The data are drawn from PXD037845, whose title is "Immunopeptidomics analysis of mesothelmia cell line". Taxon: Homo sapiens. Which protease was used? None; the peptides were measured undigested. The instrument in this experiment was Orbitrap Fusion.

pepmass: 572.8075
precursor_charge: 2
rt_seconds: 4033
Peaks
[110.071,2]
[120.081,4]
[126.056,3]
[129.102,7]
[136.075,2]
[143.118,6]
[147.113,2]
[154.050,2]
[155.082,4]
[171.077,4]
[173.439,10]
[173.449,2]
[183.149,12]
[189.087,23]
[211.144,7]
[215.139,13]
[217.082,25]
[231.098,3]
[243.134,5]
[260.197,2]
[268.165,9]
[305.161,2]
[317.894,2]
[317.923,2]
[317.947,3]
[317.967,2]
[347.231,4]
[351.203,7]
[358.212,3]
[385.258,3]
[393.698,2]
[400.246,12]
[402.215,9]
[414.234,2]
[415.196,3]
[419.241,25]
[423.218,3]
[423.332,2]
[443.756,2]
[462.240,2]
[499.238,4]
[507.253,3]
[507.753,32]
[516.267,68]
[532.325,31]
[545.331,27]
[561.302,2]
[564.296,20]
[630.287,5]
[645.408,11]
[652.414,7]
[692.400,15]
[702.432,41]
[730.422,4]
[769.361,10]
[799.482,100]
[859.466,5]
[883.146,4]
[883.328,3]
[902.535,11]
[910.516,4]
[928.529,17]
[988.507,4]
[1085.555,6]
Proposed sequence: SEEPGIIPRF
ID confidence: 99%
Next best: none
Theoretical neutral mass: 1143.5924 Da | Cleavages seen: 6 of 9 | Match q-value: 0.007 | Species: Homo sapiens | Neutral mass: 1143.600 Da
Peak assignments: {"120.081": "imm(F)", "155.082": "internal PG", "183.149": "internal IP-CO", "189.087": "a2", "211.144": "internal IP", "217.082": "b2", "268.165": "internal PGI", "305.161": "y2-NH3", "400.246": "y7²⁺", "402.215": "y3-NH3", "419.241": "y3", "532.325": "y4", "564.296": "p-NH3²⁺", "645.408": "y5", "702.432": "y6", "799.482": "y7", "910.516": "y8-H2O", "928.529": "y8"}